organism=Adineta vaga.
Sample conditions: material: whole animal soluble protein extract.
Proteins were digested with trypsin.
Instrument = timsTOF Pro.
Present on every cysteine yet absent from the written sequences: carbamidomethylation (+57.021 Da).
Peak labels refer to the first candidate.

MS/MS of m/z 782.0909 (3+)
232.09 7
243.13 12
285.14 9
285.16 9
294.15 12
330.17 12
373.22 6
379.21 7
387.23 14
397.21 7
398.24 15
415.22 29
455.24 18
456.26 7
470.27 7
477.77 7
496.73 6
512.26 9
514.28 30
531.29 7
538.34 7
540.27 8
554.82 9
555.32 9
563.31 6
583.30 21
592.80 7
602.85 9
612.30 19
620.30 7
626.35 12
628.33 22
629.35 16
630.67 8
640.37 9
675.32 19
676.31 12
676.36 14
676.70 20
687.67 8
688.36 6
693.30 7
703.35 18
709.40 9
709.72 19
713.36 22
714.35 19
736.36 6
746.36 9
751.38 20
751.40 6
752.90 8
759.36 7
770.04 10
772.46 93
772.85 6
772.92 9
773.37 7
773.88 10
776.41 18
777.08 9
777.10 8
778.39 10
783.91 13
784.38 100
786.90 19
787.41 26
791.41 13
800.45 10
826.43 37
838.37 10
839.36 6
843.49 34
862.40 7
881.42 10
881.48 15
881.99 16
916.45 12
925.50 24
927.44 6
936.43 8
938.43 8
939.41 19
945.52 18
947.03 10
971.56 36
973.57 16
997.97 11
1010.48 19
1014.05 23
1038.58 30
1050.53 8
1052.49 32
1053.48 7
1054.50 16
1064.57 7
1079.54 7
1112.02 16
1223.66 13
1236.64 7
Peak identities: 538.34 [y4], 772.46 [y6], 843.49 [y7], 971.56 [y8], 554.82 [y9²⁺], 881.48 [y14²⁺], 945.52 [y15²⁺], 1014.05 [y16²⁺], 676.36 [y16³⁺], 455.24 [b4], 583.30 [b5], 746.36 [b6], 1010.48 [b8], 1236.64 [b10], 751.38 [b12²⁺], 786.90 [b13²⁺], 477.77 [y8-NH3²⁺], 496.73 [b8-H2O²⁺], 778.39 [b13-NH3²⁺], 826.43 [b14-H2O²⁺], 776.41 [parent-NH3³⁺], 379.21 [internal LHQ], 512.26 [internal FVHQ], 555.32 [y9²⁺ 13C], 676.70 [y16³⁺ 13C], 787.41 [b13²⁺ 13C]
Putative IDs:
  AFVHQYYTLLHQAPHLLHR, probability 0.99
Mods: none; Molecular formula: C111H162N32O25; Theoretical neutral mass: 2343.2389 Da; Matched intensity: 35%; Bond coverage: 10 of 18; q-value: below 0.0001; Residues the ladder does not order: A1-V3, Y7-T8, P14-H15, L16-R19